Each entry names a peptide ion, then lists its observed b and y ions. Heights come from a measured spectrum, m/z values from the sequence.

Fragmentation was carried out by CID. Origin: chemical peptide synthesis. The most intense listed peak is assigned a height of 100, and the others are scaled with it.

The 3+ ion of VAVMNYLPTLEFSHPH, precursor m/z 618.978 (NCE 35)
- 842.911;100 y14^2
- 793.377;75 y13^2
- 727.857;52 y12^2
- 878.430;21 y15^2
- 670.835;14 y11^2
- 1064.516;14 y9
- 589.304;13 y10^2
- 532.762;9 y9^2
- 270.181;6 b3
- 753.331;5 y6
- 678.328;3 b6
- 253.130;2 y2
- 401.222;2 b4
- 477.220;2 y4
- 515.265;2 b5
- 624.289;2 y5
- 791.412;2 b7
- 801.903;2 b14^2
- 390.188;1 y3
- 433.711;1 y7^2
- 866.416;1 y7
- 1177.600;1 y10

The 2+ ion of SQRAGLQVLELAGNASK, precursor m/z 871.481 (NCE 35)
- 1082.595;100 b10
- 1266.716;79 b12
- 1195.679;77 b11
- 953.553;59 b9
- 660.367;52 y7
- 840.469;51 b8
- 476.246;41 y5
- 789.410;40 y8
- 547.283;39 y6
- 1508.818;37 b15
- 902.494;36 y9
- 741.400;29 b7
- 1437.781;23 b14
- 754.913;21 b15^2
- 763.936;21 y15^2
- 1323.738;21 b13
- 1370.764;16 y14
- 1595.850;15 b16
- 613.342;14 b6
- 1001.563;14 y10
- 541.801;11 b10^2
- 372.199;10 b3
- 1299.727;10 y13
- 798.429;9 b16^2
- 477.280;8 b9^2
- 1129.621;8 y11
- 305.182;7 y3
- 419.225;7 y4
- 500.258;7 b5
- 598.343;7 b11^2
- 685.886;7 y14^2
- 443.236;6 b4
- 719.394;5 b14^2
- 827.965;5 y16^2
- 1242.705;5 y12
- 662.373;3 b13^2
- 420.738;2 b8^2
- 501.285;2 y10^2
- 1526.865;2 y15
- 633.862;1 b12^2

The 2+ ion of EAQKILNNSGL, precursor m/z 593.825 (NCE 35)
- 504.241;100 y5
- 683.409;78 b6
- 617.325;38 y6
- 528.278;20 b10^2
- 570.325;20 b5
- 858.504;18 y8
- 493.785;17 y9^2
- 797.452;17 b7
- 390.198;15 y4
- 730.409;13 y7
- 276.155;10 y3
- 499.767;10 b9^2
- 911.495;10 b8
- 998.527;9 b9
- 457.241;7 b4
- 529.304;6 y10^2
- 189.123;4 y2
- 329.146;4 b3
- 456.251;4 b8^2
- 1055.548;4 b10
- 285.666;3 b5^2
- 986.563;3 y9
- 201.087;2 b2
- 342.208;1 b6^2
- 429.756;1 y8^2

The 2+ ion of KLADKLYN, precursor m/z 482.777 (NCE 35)
- 723.367;100 y6
- 836.451;94 y7
- 409.208;66 y3
- 428.250;28 b4
- 416.750;26 b7^2
- 537.303;15 y4
- 652.330;15 y5
- 242.186;12 b2
- 556.345;10 b5
- 313.223;7 b3
- 418.729;7 y7^2
- 278.676;6 b5^2
- 296.124;3 y2
- 362.187;2 y6^2
- 669.429;2 b6
- 214.629;1 b4^2
- 269.155;1 y4^2

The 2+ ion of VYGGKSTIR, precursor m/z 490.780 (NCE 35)
- 441.246;100 y8^2
- 718.421;92 y7
- 359.714;71 y7^2
- 476.283;28 y4
- 263.139;12 b2
- 331.203;10 y6^2
- 661.399;10 y6
- 389.251;9 y3
- 175.119;7 y1
- 604.378;5 y5
- 806.441;5 b8
- 881.484;4 y8
- 320.160;3 b3
- 288.203;2 y2
- 302.692;2 y5^2
- 377.182;2 b4
- 505.277;2 b5
- 592.309;1 b6

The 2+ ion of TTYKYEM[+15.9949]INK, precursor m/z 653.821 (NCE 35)
- 552.773;100 y8^2
- 813.381;100 y6
- 521.275;45 y4
- 941.476;34 y7
- 603.297;21 y9^2
- 1104.539;21 y8
- 786.367;17 b6
- 261.156;14 y2
- 471.242;14 y7^2
- 1046.486;14 b8
- 1160.529;14 b9
- 933.402;10 b7
- 494.261;7 b4
- 374.240;3 y3
- 580.768;3 b9^2

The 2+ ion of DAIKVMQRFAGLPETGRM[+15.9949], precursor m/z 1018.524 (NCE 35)
- 936.001;100 b17^2
- 961.011;100 y17^2
- 1330.730;40 b12
- 1556.825;40 b14

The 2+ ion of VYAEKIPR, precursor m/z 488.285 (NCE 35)
- 713.430;100 y6
- 438.751;87 y7^2
- 357.219;81 y6^2
- 513.351;46 y4
- 385.256;35 y3
- 642.393;33 y5
- 263.139;30 b2
- 272.172;30 y2
- 704.398;14 b6
- 334.176;13 b3
- 463.219;12 b4
- 175.119;9 y1
- 876.494;5 y7
- 257.179;4 y4^2
- 591.314;4 b5
- 321.700;3 y5^2
- 801.451;2 b7

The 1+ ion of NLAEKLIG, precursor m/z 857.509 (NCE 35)
- 782.477;100 b7
- 669.393;55 b6
- 556.309;12 b5
- 428.214;11 b4
- 299.171;3 b3
- 430.302;3 y4
- 559.345;3 y5
- 630.382;2 y6

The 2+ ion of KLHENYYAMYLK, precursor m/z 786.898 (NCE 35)
- 666.308;100 y10^2
- 657.303;27 b10^2
- 722.850;22 y11^2
- 1065.507;21 y8
- 1194.550;21 y9
- 1313.598;13 b10
- 1150.535;12 b9
- 575.771;11 b9^2
- 1331.609;11 y10
- 625.338;10 y5
- 1426.682;10 b11
- 713.845;9 b11^2
- 423.260;7 y3
- 554.301;7 y4
- 951.464;7 y7
- 1019.495;6 b8
- 508.288;5 b4
- 260.197;4 y2
- 379.245;4 b3
- 622.331;4 b5
- 948.457;4 b7
- 1444.693;4 y11
- 510.251;3 b8^2
- 242.186;2 b2